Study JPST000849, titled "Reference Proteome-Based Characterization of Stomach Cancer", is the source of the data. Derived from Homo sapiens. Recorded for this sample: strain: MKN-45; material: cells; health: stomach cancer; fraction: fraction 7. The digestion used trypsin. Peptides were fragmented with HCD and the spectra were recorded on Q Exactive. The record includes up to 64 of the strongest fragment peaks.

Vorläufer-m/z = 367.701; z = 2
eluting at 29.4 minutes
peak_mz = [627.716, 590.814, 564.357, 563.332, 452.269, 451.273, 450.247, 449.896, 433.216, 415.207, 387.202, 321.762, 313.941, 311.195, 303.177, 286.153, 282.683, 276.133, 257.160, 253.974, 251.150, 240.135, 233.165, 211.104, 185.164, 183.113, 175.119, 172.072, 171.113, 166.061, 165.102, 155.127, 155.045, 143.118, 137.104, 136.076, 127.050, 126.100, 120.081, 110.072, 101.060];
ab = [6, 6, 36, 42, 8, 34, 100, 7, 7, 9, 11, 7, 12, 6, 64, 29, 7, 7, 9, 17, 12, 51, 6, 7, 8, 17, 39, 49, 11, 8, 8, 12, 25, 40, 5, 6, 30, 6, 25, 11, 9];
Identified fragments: [(120.081, "immonium F"), (143.118, "int GL-CO"), (171.113, "int GL"), (172.072, "b3"), (175.119, "y1"), (276.133, "int FQ"), (286.153, "y2-NH3"), (303.177, "y2"), (433.216, "y3-NH3"), (450.247, "y3"), (563.332, "y4")]
Match: GGGLFQR
Match confidence: 90%
Runners-up: none
Calculated mass: 733.3871 Da
Cleavages seen: 4 of 6
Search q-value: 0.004
Measured neutral mass: 733.387 Da